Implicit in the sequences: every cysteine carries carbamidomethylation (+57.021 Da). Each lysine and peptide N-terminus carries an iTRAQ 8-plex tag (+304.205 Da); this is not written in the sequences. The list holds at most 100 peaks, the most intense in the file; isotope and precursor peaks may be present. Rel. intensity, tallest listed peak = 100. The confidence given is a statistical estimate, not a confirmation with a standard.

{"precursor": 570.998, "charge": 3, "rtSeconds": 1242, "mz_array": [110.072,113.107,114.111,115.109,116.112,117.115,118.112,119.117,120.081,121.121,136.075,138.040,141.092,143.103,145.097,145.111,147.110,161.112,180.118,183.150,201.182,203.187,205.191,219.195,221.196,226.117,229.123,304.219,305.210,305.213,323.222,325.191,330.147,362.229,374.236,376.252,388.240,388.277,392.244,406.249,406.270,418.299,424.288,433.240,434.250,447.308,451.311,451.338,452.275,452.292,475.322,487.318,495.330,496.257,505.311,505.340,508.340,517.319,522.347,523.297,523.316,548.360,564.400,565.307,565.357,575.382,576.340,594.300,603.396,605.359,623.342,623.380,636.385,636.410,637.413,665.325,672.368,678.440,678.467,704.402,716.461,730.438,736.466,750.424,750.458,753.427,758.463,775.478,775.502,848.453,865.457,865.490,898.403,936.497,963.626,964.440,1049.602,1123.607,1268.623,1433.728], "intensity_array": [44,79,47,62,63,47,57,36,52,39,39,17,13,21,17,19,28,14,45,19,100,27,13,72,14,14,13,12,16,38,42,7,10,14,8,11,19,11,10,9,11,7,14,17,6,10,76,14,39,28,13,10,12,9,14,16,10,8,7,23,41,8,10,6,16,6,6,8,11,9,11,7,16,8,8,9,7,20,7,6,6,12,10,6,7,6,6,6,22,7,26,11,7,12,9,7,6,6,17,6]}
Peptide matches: {"FAINDAPLNK": 0.99}
Calculated monoisotopic mass: 1709.9926 Da
Explained intensity: 39%
Bonds covered: 9 of 9
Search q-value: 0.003
Precursor neutral mass: 1709.972 Da
Order taken from the database: none
Interpreted peaks: 113.107: reporter ion; 114.111: reporter ion; 115.109: reporter ion; 116.112: reporter ion; 117.115: reporter ion; 118.112: reporter ion; 119.117: reporter ion; 121.121: reporter ion; 305.210: whole tag; 424.288: a1; 451.311: y1; 452.275: b1; 495.330: a2; 505.311: b2-H2O; 523.316: b2; 565.357: y2; 636.410: b3; 678.440: y3; 750.458: b4; 758.463: y4-NH3; 775.502: y4; 848.453: b5-NH3; 865.457: b5; 936.497: b6

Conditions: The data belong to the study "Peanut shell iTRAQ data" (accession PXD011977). Sample: Arachis hypogaea. Sample conditions: run type: fraction series; material: shell; extract: high-pH reversed-phase peptide fraction; itraq channels: mixed treatment conditions. Proteolysis was carried out with trypsin. MS used: TripleTOF 5600.